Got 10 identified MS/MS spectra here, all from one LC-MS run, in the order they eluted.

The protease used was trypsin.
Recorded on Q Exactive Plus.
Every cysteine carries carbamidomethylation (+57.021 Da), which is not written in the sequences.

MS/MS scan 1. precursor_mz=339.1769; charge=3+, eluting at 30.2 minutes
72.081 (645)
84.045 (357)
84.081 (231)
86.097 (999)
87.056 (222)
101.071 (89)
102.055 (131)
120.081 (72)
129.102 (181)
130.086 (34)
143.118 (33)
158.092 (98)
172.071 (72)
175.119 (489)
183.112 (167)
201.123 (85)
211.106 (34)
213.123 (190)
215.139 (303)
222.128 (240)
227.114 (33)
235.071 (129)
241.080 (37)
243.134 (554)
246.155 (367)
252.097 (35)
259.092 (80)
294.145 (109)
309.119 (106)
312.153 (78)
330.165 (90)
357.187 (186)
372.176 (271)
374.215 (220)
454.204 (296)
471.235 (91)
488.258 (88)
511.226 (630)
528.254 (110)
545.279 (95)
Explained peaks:
* 175.119 = y1
* 246.155 = y2
* 374.215 = y3
* 488.258 = y4
* 545.279 = y5
* 243.134 = b2
* 372.176 = b3
* 158.092 = y1-17
* 357.187 = y3-17
* 471.235 = y4-17
* 528.254 = y5-17
* 215.139 = a2
* 172.071 = internal-GN
* 241.080 = internal-EE-18
* 259.092 = internal-EE
* 72.081 = immonium V
* 84.045 = immonium E-18
* 86.097 = immonium L/I
* 87.056 = immonium N
* 101.071 = immonium Q
* 102.055 = immonium E
Putative IDs:
#1 LEEVGNQAR (0.99)
Molecular formula: C41H70N14O16; Stretches of unproven order: L1-E2

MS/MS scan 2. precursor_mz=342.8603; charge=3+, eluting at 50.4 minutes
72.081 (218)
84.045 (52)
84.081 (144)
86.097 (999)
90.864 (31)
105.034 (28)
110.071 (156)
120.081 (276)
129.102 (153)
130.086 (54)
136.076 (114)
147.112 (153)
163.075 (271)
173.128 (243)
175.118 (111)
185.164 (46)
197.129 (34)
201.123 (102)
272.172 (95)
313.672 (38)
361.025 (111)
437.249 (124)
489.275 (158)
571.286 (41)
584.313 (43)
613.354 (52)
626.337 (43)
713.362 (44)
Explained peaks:
* 175.118 = y1
* 489.275 = y4
* 626.337 = y5
* 313.672 = y5^2+
* 713.362 = y6
* 201.123 = b2
* 173.128 = a2
* 86.097 = immonium L/I
* 110.071 = immonium H
Putative IDs:
#1 LSLSHSLNR (0.99)
Molecular formula: C43H75N15O14; Stretches of unproven order: L1-S2, S6-N8

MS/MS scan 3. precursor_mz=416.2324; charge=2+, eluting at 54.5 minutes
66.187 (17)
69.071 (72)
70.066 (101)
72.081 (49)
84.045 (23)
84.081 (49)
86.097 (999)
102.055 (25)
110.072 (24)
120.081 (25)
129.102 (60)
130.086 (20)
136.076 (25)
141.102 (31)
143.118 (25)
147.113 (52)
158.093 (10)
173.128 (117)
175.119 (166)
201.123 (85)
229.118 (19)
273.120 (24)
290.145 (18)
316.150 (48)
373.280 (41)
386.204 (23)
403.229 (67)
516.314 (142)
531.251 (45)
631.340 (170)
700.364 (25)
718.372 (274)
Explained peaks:
* 175.119 = y1
* 290.145 = y2
* 403.229 = y3
* 516.314 = y4
* 631.340 = y5
* 718.372 = y6
* 201.123 = b2
* 316.150 = b3
* 158.093 = y1-17
* 273.120 = y2-17
* 386.204 = y3-17
* 700.364 = y6-18
* 173.128 = a2
* 229.118 = internal-DI
* 86.097 = immonium L/I
Putative IDs:
#1 ISDIIDR (0.99)
Molecular formula: C35H62N10O13; Stretches of unproven order: none

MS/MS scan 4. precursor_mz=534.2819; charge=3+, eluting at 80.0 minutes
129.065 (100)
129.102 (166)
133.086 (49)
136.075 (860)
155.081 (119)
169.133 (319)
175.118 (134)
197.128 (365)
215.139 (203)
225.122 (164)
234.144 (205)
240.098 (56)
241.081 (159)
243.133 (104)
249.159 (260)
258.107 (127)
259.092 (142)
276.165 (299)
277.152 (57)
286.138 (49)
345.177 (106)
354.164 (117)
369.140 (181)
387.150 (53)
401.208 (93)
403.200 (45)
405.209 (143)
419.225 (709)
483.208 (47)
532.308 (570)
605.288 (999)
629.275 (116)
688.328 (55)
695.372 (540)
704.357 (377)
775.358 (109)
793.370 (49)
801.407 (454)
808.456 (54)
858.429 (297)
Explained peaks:
* 234.144 = y2
* 419.225 = y4
* 532.308 = y5
* 695.372 = y6
* 808.456 = y7
* 793.370 = b7
* 129.102 = y1-18
* 345.177 = y3-17
* 688.328 = b6-18
* 775.358 = b7-18
* 286.138 = internal-VGE
* 136.075 = immonium Y
Putative IDs:
#1 EKVGEYSLYIGQSK (0.90)
Molecular formula: C72H113N17O24; Stretches of unproven order: E1-S7, G11-Q12, S13-K14
Probable co-eluting peptide: ELEEQLGPVAEETR (3+), giving y1 175.118, b2 243.133, y2 276.165, y3 405.209, y5 605.288, b5 629.275, y6 704.357, y7 801.407, y8 858.429

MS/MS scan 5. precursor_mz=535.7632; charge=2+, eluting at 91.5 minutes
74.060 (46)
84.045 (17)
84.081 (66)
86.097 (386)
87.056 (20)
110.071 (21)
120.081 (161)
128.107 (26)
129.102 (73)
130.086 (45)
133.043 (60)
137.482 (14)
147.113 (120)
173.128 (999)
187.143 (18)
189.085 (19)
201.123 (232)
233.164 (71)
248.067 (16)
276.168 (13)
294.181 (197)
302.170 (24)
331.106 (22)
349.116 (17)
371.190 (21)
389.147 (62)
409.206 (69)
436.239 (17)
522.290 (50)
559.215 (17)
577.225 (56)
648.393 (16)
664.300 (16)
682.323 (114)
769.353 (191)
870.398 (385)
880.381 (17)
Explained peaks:
* 147.113 = y1
* 294.181 = y2
* 409.206 = y3
* 522.290 = y4
* 682.323 = y5
* 769.353 = y6
* 870.398 = y7
* 201.123 = b2
* 302.170 = b3
* 129.102 = y1-18
* 130.086 = y1-17
* 276.168 = y2-18
* 371.190 = b4-18
* 173.128 = a2
* 189.085 = internal-TS
* 248.067 = internal-SC
* 331.106 = internal-TSC-18
* 349.116 = internal-TSC
* 389.147 = internal-CLD
* 74.060 = immonium T
* 84.081 = immonium K-17
* 86.097 = immonium L/I
* 120.081 = immonium F
* 133.043 = immonium C(cam)
Putative IDs:
#1 SLTSCLDFK (0.99)
Molecular formula: C46H75N11O16S; Stretches of unproven order: S1-L2

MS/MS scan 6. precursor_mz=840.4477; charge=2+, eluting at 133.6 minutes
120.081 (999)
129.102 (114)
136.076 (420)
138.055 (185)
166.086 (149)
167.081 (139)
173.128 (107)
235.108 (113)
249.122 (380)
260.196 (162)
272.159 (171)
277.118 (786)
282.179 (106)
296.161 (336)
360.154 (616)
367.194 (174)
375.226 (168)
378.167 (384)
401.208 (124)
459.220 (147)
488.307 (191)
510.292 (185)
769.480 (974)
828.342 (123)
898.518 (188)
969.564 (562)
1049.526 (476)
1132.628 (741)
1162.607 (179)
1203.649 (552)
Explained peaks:
* 260.196 = y2
* 375.226 = y3
* 488.307 = y4
* 769.480 = y7
* 898.518 = y8
* 969.564 = y9
* 1132.628 = y10
* 1203.649 = y11
* 277.118 = b2
* 378.167 = b3
* 129.102 = y1-18
* 360.154 = b3-18
* 459.220 = b4-18
* 249.122 = a2
* 235.108 = internal-AY
* 272.159 = internal-TVA
* 282.179 = internal-PAL
* 510.292 = internal-PALID
* 120.081 = immonium F
* 136.076 = immonium Y
Putative IDs:
#1 FETVAYAEPALIDLK (0.99)
Molecular formula: C79H122N16O24; Stretches of unproven order: F1-E2, P9-L11, L14-K15

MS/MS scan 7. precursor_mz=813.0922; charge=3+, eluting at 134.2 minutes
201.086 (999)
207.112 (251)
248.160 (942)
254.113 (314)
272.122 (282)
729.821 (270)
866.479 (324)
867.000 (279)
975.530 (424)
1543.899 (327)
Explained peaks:
* 248.160 = y2
* 1543.899 = y14
* 866.479 = y16^2+
* 975.530 = y18^2+
* 201.086 = b2
* 272.122 = b3
* 254.113 = b3-18
Putative IDs:
#1 EAAESFATSPLSYRPVAIALDTK (0.90)
Molecular formula: C109H173N27O36; Stretches of unproven order: E1-A2, E4-S5, F6-A7, T8-S9, P10-D21, T22-K23

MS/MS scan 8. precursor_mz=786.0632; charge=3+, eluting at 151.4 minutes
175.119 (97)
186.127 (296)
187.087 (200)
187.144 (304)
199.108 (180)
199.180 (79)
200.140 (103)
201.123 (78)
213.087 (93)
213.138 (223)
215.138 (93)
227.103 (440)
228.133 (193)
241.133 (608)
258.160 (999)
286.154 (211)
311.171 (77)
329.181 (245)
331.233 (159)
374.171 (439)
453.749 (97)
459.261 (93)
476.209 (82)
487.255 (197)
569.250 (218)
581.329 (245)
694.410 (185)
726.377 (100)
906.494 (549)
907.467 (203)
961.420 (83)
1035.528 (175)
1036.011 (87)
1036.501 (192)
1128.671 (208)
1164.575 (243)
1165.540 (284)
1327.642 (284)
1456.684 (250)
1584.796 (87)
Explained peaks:
* 331.233 = y3
* 581.329 = y5
* 694.410 = y6
* 906.494 = y8
* 453.749 = y8^2+
* 1035.528 = y9
* 1164.575 = y10
* 1327.642 = y11
* 1456.684 = y12
* 1584.796 = y13
* 1036.011 = y17^2+
* 286.154 = b2
* 200.140 = y2-18
* 201.123 = y2-17
* 258.160 = a2
* 199.108 = internal-PE-28
* 213.087 = internal-PD
* 227.103 = internal-PE
* 374.171 = internal-PEF
* 487.255 = internal-PEFL
Putative IDs:
#1 WVPEFLKEYEEPDISYLAK (0.99)
Molecular formula: C113H162N22O33; Stretches of unproven order: W1-V2, P3-L6, P12-D13, S15-Y16, L17-K19

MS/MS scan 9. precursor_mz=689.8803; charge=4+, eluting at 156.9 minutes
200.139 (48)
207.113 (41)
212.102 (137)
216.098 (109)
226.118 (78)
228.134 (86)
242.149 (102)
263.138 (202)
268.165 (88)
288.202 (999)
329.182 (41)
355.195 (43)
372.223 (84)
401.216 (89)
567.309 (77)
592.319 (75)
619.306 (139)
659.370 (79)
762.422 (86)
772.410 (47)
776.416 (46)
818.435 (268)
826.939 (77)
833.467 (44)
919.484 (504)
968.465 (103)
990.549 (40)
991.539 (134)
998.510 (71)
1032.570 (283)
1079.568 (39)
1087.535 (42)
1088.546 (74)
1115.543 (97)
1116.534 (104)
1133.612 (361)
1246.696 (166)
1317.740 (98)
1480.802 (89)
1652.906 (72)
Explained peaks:
* 288.202 = y2
* 619.306 = y5
* 818.435 = y7
* 919.484 = y8
* 1032.570 = y9
* 1133.612 = y10
* 567.309 = y10^2+
* 1246.696 = y11
* 1317.740 = y12
* 659.370 = y12^2+
* 1480.802 = y13
* 776.416 = y14^2+
* 1652.906 = y15
* 826.939 = y15^2+
* 991.539 = b12
* 212.102 = b3-18
* 200.139 = internal-KA
* 216.098 = internal-SAG
* 242.149 = internal-AGL
* 329.182 = internal-SAGL
Putative IDs:
#1 ASAGLLGAHAAAITAYALTLTKASEDLR (0.90)
Molecular formula: C121H202N34O39; Stretches of unproven order: A1-A12, K22-A23, S24-D26, L27-R28

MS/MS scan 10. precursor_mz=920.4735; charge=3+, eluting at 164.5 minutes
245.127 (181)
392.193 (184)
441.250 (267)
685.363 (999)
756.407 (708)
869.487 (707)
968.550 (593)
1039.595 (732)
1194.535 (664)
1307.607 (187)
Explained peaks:
* 441.250 = y3
* 685.363 = y5
* 756.407 = y6
* 869.487 = y7
* 968.550 = y8
* 1039.595 = y9
* 1194.535 = b11
* 1307.607 = b12
* 245.127 = internal-PF
* 392.193 = internal-PFF
Putative IDs:
#1 ESQELAQHAAEIGADGIAVIAPFFFK (0.90)
Molecular formula: C127H191N31O38; Stretches of unproven order: E1-E11, G13-I17, P22-F23, F24-K26